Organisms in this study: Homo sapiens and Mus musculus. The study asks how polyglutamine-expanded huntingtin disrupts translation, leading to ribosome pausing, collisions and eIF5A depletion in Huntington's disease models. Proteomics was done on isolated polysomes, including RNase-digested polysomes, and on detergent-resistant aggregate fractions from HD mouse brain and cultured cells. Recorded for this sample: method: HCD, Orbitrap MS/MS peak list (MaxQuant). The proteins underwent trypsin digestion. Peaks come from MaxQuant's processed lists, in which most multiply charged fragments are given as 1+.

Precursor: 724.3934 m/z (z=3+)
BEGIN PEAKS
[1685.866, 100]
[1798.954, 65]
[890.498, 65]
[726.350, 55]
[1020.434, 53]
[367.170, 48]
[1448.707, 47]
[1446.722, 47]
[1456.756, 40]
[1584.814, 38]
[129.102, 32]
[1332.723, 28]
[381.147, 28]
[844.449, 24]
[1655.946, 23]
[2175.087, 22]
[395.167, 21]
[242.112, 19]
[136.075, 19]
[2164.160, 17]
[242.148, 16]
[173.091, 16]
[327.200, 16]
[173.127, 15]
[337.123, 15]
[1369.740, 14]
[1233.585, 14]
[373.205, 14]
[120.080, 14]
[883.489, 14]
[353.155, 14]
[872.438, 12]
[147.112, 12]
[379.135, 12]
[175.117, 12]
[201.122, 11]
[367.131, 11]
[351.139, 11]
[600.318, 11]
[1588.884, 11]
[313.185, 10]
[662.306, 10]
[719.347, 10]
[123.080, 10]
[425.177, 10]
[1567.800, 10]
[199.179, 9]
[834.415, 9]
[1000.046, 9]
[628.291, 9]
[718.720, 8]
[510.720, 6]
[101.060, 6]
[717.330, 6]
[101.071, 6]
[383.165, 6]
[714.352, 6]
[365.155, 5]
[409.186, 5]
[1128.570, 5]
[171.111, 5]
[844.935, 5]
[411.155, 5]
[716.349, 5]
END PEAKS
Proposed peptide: ATSLLTQSGLASSAPAKSPGAQK
Conf.: strong, 90%
Monoisotopic mass: 2170.1594 Da; Share of listed intensity explained: 35%; Cleavages seen: 9 of 22; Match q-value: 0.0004; Protein match: Ribosomal L1 domain-containing protein 1 (Rsl1d1, Q8BVY0); Residues: 309-331; Species: Mus musculus; Measured neutral mass: 2170.158 Da; Stretches of unproven order: A1-T2, S3-L4, Q7-S8, G9-L10, A11-A14, P15-A16, K17-Q22
Matched peaks:
ion	m/z
y1	147.112
y9	883.489
y13(2+)	600.318
y15	1369.740
y17	1584.814
y18	1685.866
y19	1798.954
y21(2+)	1000.046
b2	173.091
b4	373.205
b16	1456.756
y1-H2O	129.102
y17-NH3	1567.800
b3-H2O	242.112
precursor-NH3(3+)	718.720
internal GLA	242.148
internal KSP	313.185
immonium Q	101.071